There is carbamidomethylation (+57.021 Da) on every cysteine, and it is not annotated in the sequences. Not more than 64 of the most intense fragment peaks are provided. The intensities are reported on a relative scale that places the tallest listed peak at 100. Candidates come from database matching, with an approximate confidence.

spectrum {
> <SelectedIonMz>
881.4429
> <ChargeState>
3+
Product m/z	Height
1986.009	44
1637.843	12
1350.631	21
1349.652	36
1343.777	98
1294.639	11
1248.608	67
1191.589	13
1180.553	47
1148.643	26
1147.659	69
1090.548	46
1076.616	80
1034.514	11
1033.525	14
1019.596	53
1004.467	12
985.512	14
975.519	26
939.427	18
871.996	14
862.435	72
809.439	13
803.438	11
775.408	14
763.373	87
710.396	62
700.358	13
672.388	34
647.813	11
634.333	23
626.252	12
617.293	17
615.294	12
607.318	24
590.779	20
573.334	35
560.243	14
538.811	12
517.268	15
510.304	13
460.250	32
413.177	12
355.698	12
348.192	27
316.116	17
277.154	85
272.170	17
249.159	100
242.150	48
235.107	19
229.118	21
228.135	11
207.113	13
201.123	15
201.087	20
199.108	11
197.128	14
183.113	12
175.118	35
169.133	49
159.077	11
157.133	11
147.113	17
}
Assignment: LQVEHPVTEM[Oxidation]ITGTDLVEW[Dioxidation]QLR (0.85); else something unlisted (0.15)
Modified residues: oxidation on M10 and dioxidation on W19
Molecular formula: C115H184N30O39S
Mass error: +0.4 ppm
Bond coverage: 14 of 21
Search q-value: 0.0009
Protein match: Methylcrotonoyl-CoA carboxylase subunit alpha, mitochondrial (MCCC1, Q96RQ3)
Location: 340-361
Residues whose order the peaks leave open: L1-Q2, V3-H5, P6-V7, T8-E9, W19-L21
Fragment ions:
ion	m/z
y1	175.118
b2	242.150
b9++	517.268
b10++	590.779
b5	607.318
y4-NH3	617.293
y4	634.333
y5	763.373
b7	803.438
y6	862.435
y7	975.519
b9	1033.525
y8	1090.548
b10	1180.553
y9	1191.589
y10	1248.608
y11	1349.652

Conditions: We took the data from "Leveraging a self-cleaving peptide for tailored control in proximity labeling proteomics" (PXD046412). Taxonomy: Homo sapiens. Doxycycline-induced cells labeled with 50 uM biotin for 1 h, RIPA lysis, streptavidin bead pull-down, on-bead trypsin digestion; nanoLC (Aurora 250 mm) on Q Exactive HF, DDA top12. Recorded for this sample: material: cells; extract: streptavidin pull-down of biotinylated proteins. Proteolysis was carried out with trypsin. Note that the instrument was Q Exactive HF. Processing: isotope clusters collapsed and converted to charge 1; other peaks left as measured.